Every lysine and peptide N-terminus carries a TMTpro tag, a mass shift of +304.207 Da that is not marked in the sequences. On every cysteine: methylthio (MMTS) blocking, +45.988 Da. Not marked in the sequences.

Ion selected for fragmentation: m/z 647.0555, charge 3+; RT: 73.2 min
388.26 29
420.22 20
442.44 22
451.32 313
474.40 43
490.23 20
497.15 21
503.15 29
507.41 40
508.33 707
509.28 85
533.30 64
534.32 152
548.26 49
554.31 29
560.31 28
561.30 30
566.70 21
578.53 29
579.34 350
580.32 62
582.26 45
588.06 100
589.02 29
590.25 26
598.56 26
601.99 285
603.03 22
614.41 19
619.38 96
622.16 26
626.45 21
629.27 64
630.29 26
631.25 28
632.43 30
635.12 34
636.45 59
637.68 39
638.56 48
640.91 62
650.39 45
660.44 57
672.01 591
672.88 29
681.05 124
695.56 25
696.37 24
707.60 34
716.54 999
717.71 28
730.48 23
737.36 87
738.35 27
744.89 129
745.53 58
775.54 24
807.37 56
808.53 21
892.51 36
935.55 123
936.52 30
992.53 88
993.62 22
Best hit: EIIFQGPISAAGK
Assignment confidence: almost certain
Monoisotopic mass: 1938.1435 Da
Mass error: +0.6 ppm
Bond coverage: 9 of 12
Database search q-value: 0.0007
Species: Homo sapiens
Labelled peaks:
| m/z | ion |
|---|---|
| 451.32 | y1 |
| 508.33 | y2 |
| 579.34 | y3 |
| 650.39 | y4 |
| 737.36 | y5 |
| 660.44 | b3 |
| 807.37 | b4 |
| 935.55 | b5 |
| 992.53 | b6 |
| 601.99 | b8²⁺ |
| 681.05 | b10²⁺ |
| 716.54 | b11²⁺ |
| 490.23 | y2-H2O |
| 672.01 | b10-H2O²⁺ |
| 509.28 | y2+i |
| 580.32 | y3+i |
| 738.35 | y5+i |
| 808.53 | b4+i |
| 936.52 | b5+i |
| 993.62 | b6+i |

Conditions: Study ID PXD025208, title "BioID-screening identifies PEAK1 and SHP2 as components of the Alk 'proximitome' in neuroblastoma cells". The sample comes from Homo sapiens. Streptavidin pull-down of biotinylated proteins, on-bead LysC/trypsin digestion, TMTpro 16-plex labelling, high-pH reversed-phase fractionation into 5 fractions; nanoLC C18 on Orbitrap Fusion Lumos, SPS-MS3 reporter quantitation. Sample details: strain: neuroblastoma cell line expressing inducible ALK-BirA*; material: cells; extract: streptavidin pull-down of biotinylated proteins. The protease used was trypsin. MS2 spectra: CID, acquired on Orbitrap Fusion Lumos. Fragments were measured at unit resolution, so match them within 0.5 m/z.